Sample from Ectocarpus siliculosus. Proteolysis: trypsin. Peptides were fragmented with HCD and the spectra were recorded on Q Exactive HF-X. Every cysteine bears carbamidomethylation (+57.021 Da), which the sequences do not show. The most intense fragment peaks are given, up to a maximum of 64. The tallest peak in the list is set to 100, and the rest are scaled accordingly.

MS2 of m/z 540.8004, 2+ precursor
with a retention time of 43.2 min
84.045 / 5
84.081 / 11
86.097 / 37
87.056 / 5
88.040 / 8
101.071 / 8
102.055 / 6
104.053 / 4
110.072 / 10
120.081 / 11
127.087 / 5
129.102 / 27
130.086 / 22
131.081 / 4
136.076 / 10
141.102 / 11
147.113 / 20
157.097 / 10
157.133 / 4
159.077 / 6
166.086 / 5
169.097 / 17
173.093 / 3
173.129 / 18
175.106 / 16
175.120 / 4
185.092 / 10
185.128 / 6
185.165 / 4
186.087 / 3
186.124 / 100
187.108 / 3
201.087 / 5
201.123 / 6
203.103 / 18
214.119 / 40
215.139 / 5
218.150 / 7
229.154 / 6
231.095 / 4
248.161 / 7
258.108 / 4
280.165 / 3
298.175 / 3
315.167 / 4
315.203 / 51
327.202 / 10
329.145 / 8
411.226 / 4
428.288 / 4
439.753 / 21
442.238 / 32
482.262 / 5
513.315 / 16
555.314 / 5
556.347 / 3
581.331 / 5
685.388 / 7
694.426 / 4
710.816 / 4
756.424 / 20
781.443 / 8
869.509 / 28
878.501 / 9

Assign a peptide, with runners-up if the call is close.
TTPSIVAYTK
Assignment confidence: 99%

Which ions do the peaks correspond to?
84.081 [immonium K-NH3], 86.097 [immonium L/I], 129.102 [y1-H2O], 130.086 [y1-NH3], 136.076 [immonium Y], 147.113 [y1], 175.106 [a2], 185.092 [b2-H2O], 203.103 [b2], 248.161 [y2], 280.165 [internal PSI-H2O], 298.175 [internal PSI], 411.226 [y3], 439.753 [y8^2], 482.262 [y4], 581.331 [y5], 781.443 [y7], 878.501 [y8]

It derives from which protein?
Chaperone protein DnaK (dnaK, D1J774), residues 39 to 48.